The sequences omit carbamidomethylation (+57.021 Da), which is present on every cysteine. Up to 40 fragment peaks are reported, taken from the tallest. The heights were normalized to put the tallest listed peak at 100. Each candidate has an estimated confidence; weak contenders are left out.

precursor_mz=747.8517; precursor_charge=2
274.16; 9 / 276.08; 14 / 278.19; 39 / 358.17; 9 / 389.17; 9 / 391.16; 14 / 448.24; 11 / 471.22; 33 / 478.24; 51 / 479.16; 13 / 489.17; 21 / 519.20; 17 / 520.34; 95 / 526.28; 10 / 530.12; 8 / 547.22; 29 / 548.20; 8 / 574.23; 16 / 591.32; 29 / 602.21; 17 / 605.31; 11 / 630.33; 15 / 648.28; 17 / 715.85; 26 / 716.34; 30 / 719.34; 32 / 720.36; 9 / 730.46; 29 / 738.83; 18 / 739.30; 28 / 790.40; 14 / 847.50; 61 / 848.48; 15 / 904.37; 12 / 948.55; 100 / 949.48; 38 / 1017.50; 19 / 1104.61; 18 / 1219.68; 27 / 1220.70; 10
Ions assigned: y2 = 274.16; y4 = 478.24; y5 = 591.32; y6 = 719.34; y7 = 790.40; y8 = 847.50; y9 = 948.55; y11 = 1104.61; y12 = 1219.68; b2 = 276.08; b3 = 391.16; b4 = 448.24; b5 = 547.22; b6 = 648.28; b9 = 904.37; b10 = 1017.50; y5-NH3 = 574.23; b5-NH3 = 530.12; b6-H2O = 630.33; a5 = 519.20; p-H2O^2 = 738.83; y4 iso1 = 479.16; b5 iso1 = 548.20; y6 iso1 = 720.36; y8 iso1 = 848.48; y9 iso1 = 949.48; y12 iso1 = 1220.70
Proposed sequence: M[Oxidation]QDGVTGAQLGM[Oxidation]VR (confident, 99%)
Molecular formula: C59H103N19O22S2; Calculated mass: 1493.6966 Da; Precursor mass error: -5.2 ppm; Share of listed intensity explained: 64%; Bonds covered: 10 of 13; Measured neutral mass: 1493.689 Da

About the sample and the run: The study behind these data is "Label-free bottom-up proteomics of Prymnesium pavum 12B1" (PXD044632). The biological material was derived from Prymnesium parvum. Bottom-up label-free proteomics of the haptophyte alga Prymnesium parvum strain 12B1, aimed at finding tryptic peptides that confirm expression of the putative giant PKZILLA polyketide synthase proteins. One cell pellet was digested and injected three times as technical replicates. Recorded for this sample: strain: 12B1; material: lyophilized cell pellet; extract: tryptic peptides (urea/SDS lysate). The peptides come from proteins digested with trypsin. Precursors were fragmented using CID; instrument: Orbitrap Fusion. Fragment tolerance: 0.5 m/z.